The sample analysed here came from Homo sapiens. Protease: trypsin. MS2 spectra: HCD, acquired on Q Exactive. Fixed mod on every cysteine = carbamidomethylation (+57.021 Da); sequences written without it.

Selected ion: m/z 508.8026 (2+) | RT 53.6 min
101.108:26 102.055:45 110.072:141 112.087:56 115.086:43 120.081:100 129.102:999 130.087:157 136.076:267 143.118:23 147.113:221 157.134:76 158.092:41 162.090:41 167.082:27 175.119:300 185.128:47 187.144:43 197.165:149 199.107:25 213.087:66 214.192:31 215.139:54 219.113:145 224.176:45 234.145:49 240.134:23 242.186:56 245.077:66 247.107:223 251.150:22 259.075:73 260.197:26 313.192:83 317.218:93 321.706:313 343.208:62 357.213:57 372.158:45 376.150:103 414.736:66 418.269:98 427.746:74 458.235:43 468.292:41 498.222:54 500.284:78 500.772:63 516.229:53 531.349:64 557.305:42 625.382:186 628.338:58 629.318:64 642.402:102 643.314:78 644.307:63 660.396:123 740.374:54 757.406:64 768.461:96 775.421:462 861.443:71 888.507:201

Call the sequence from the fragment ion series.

Precursor at m/z 508.8026 and 2+, hence neutral mass 1015.591 Da.

y ladder, starting at 19.018 for water plus a proton, read from the C-terminus:
y1 147.113: +128.095 = K
y2 260.197: +113.084 = L/I
y3 317.218: +57.021 = G
y4 418.269: +101.051 = T
y5 531.349: +113.080 = L/I
y6 660.396: +129.047 = E
y7 775.421: +115.025 = perhaps D
y8 888.507: +113.086 = L/I
Beyond the last y ion, up to the whole peptide (MH+): 128.09 = K

From the N-terminus, the b series, with one proton (1.007) as its origin:
b2 242.186: +241.179 = a gap that could be K + L/I
b3 357.213: +115.027 = perhaps D
b? 757.406: +400.193 = a gap that this step does not resolve
Spacing between the final b ion and MH+ minus water: 241.18 = a gap that could be K + L/I

From these steps alone: KL[115.027]ELTGLK. L stands for leucine or isoleucine, which have the same mass.

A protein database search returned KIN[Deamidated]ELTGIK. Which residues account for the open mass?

N[Deamidated] accounts for the 115.027 gap (calc. 115.027).
Whole peptide: calculated 1015.591 Da, measured 1015.591.

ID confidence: 99%
Interpreted peaks: 101.108 (a1) | 102.055 (E immonium) | 129.102 (y1-H2O) | 130.087 (y1-NH3) | 147.113 (y1) | 214.192 (a2) | 224.176 (b2-H2O) | 242.186 (b2) | 260.197 (y2) | 317.218 (y3) | 357.213 (b3) | 418.269 (y4) | 500.284 (precursor-NH3++) | 531.349 (y5) | 660.396 (y6) | 740.374 (b7-NH3) | 757.406 (b7) | 775.421 (y7) | 888.507 (y8)